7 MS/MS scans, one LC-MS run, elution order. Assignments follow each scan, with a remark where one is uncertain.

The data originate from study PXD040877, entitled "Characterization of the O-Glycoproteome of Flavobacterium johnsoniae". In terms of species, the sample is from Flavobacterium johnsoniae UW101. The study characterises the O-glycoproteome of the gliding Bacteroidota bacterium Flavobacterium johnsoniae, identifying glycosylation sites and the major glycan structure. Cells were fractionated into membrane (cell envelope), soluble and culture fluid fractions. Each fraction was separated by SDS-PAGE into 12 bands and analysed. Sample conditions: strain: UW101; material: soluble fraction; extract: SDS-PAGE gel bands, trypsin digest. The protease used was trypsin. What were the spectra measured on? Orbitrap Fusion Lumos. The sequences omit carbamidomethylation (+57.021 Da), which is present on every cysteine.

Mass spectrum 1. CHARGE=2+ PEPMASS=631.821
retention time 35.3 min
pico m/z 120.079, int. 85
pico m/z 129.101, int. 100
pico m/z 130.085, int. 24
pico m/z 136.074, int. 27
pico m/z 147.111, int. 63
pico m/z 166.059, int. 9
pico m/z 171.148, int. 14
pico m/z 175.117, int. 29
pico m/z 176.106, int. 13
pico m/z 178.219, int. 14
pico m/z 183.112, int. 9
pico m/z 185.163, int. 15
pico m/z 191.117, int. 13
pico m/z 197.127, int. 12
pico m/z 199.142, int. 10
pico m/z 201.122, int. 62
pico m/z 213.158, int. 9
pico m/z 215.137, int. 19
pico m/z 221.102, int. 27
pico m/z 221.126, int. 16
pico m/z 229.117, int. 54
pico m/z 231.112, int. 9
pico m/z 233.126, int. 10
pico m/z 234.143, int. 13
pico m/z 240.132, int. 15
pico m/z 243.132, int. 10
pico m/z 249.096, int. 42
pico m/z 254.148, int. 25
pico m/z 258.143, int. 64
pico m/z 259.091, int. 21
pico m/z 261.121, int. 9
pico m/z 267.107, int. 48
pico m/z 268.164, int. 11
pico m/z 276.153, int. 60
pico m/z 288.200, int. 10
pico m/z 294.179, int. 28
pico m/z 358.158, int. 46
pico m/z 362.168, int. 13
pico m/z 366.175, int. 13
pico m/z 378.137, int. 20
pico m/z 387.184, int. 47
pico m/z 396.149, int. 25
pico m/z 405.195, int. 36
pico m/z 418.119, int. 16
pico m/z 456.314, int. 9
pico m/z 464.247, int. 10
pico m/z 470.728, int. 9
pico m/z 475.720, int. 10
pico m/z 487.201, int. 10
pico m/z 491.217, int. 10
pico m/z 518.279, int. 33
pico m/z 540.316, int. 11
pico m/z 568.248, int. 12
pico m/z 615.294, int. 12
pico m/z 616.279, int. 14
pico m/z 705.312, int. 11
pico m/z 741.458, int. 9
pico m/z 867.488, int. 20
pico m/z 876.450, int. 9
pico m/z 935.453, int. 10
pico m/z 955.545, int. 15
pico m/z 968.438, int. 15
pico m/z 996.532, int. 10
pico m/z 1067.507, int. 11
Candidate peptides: {"EHEIVDFVFK": "80%"}
Assignments:
  129.10 y1-18
  120.08 Imm-F
  147.11 y1
  267.11 b2
  249.10 b2-18
  294.18 y2
  396.15 b3
  130.09 y1-17
  867.49 y7
  378.14 b3-18
  362.17 b6^2
  705.31 b6-18
  540.32 y4
  996.53 y8
  491.22 b4-18

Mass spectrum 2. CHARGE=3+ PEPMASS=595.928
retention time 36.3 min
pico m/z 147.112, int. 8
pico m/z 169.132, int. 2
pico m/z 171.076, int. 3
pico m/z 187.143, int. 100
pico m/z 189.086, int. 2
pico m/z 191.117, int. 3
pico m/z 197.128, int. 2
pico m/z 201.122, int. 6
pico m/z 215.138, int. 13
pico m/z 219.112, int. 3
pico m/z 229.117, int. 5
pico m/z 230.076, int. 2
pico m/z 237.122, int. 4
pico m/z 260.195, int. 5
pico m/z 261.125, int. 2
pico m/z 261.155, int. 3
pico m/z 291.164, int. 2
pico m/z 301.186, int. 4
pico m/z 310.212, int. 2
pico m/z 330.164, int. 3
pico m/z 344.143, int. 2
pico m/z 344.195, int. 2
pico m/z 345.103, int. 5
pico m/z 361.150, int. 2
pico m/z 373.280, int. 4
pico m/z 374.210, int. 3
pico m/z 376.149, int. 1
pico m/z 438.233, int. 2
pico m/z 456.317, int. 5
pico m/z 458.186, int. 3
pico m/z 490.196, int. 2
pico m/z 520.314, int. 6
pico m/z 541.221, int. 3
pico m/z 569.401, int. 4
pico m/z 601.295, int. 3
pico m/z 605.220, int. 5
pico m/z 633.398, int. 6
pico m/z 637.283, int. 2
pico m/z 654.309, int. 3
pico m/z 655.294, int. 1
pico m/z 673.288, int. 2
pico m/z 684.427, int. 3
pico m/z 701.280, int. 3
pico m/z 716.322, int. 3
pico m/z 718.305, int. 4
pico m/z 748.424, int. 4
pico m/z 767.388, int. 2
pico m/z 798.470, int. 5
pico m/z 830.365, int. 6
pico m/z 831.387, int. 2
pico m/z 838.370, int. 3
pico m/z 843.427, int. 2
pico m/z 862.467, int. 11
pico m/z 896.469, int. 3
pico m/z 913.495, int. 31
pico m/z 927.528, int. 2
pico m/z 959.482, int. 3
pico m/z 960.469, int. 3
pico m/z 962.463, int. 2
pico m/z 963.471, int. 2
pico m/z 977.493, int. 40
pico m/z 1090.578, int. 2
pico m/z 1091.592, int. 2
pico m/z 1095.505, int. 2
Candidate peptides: {"M[+15.9949]ITDCSVSKM[+15.9949]YYQK": "55%"}
Assignments:
  147.11 y1
  601.30 y4
  261.13 b2
  438.23 y3
  197.13 b2-64
  655.29 y10^2

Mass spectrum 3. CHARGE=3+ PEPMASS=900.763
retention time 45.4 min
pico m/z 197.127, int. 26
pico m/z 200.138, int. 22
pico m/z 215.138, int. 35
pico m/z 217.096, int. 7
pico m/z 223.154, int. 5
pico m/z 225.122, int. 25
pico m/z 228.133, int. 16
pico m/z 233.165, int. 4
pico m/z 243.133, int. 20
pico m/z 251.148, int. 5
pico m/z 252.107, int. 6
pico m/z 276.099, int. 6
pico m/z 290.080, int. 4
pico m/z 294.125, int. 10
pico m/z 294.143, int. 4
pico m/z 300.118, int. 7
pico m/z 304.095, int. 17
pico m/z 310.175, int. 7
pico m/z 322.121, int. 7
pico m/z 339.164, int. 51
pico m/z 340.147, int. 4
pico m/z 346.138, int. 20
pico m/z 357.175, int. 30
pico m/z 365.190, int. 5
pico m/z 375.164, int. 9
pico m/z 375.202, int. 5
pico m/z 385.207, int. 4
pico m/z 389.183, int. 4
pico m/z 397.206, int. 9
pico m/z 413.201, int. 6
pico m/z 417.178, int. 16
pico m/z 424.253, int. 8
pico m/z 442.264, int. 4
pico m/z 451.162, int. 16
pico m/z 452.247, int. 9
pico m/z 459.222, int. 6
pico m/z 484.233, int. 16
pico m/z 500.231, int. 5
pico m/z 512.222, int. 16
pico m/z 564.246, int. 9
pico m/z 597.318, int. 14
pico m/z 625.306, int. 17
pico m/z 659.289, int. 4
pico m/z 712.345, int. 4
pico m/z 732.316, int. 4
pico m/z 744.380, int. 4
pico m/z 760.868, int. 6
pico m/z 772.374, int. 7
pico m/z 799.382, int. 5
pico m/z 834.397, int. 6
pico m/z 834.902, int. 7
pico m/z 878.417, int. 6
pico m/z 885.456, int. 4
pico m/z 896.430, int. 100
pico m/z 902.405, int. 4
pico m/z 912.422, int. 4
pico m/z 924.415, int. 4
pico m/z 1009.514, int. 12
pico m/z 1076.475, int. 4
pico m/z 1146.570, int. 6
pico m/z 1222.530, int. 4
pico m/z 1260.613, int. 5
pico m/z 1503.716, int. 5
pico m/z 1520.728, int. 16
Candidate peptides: no confident match

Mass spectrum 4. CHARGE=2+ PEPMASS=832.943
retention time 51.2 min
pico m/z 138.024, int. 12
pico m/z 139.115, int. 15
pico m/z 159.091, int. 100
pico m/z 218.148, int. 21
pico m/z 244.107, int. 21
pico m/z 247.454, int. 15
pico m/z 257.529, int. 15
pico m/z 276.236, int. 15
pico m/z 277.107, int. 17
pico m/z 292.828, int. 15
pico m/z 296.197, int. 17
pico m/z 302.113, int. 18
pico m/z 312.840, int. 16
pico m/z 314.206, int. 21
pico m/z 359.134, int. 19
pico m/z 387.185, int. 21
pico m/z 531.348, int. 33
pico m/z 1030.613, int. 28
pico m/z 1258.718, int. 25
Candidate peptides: {"YGWDLSGELISLIAK": "90%"}
Molecular formula: C78H121N17O23
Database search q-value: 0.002
Assignments:
  159.09 Imm-W
  531.35 y5
  1030.61 y10
  1258.72 y12
  218.15 y2
  314.21 y3-17
  387.19 LSGE internal
  244.11 GW internal
  359.13 GWD internal
  302.11 WD internal

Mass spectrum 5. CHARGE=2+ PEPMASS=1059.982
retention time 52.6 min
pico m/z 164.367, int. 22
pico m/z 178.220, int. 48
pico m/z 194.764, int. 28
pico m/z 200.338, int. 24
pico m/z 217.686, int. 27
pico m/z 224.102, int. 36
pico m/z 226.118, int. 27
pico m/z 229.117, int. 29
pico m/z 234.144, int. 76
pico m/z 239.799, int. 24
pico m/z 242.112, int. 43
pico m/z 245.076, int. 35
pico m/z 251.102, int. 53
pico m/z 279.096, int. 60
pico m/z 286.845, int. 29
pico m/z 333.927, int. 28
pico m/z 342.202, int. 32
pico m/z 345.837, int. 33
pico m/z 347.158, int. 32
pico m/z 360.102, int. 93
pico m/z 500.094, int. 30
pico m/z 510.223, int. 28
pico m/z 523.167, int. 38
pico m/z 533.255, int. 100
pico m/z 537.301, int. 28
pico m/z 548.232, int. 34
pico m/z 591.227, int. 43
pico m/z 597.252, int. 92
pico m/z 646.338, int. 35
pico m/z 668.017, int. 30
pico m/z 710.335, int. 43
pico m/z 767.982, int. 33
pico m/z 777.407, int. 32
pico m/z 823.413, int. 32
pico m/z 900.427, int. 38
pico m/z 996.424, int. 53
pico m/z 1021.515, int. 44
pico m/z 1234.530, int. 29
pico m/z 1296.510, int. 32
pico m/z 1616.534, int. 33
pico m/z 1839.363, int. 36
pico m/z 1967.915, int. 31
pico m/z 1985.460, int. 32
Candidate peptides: {"YDEDLLDGLDFLISEM[+15.9949]SK": "90%"}
Molecular formula: C93H143N19O35S
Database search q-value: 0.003
Assignments:
  533.26 y5-64
  360.10 DED internal
  597.25 y5
  234.14 y2
  279.10 b2
  251.10 a2
  1021.52 y9-64
  710.34 y6
  523.17 b4
  646.34 y6-64
  823.41 y7
  342.20 DLL internal
  510.22 y4

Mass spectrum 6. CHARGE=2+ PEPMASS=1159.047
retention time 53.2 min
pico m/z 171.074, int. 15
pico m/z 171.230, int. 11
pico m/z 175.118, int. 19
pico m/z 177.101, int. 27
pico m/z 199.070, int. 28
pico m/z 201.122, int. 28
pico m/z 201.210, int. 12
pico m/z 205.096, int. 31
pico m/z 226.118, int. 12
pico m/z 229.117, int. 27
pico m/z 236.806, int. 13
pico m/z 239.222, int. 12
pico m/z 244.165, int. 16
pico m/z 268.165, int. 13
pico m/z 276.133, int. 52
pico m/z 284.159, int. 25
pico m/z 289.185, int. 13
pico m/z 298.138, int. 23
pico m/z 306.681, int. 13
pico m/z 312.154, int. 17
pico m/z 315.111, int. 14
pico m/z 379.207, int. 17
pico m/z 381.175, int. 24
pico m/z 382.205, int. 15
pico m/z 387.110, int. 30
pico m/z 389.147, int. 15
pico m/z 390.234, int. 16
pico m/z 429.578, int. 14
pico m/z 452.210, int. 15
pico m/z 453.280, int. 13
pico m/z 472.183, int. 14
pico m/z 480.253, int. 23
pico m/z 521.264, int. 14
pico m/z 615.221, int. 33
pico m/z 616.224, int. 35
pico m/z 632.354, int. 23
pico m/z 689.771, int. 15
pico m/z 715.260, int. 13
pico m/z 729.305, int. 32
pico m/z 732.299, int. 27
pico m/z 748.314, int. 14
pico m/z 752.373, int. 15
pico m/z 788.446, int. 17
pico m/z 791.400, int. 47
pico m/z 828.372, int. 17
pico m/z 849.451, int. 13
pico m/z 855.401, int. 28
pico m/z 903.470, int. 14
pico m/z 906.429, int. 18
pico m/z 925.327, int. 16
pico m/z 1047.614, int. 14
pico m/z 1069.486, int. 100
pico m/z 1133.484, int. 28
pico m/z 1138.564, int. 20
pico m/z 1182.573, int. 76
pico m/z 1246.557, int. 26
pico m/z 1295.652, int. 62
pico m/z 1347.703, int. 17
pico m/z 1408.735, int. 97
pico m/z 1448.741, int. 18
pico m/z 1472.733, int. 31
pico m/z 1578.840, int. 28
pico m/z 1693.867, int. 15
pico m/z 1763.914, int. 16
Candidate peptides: no reliable match

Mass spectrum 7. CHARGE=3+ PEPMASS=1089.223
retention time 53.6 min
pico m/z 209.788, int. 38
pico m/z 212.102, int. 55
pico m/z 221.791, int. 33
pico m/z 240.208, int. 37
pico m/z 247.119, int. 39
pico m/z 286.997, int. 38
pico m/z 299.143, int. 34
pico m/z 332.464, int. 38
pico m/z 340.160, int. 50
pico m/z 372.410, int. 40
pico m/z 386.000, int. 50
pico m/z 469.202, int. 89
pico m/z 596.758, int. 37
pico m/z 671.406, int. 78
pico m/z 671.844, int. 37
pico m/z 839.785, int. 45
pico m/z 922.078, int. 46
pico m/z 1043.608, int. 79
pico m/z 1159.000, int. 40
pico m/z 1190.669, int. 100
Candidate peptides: none found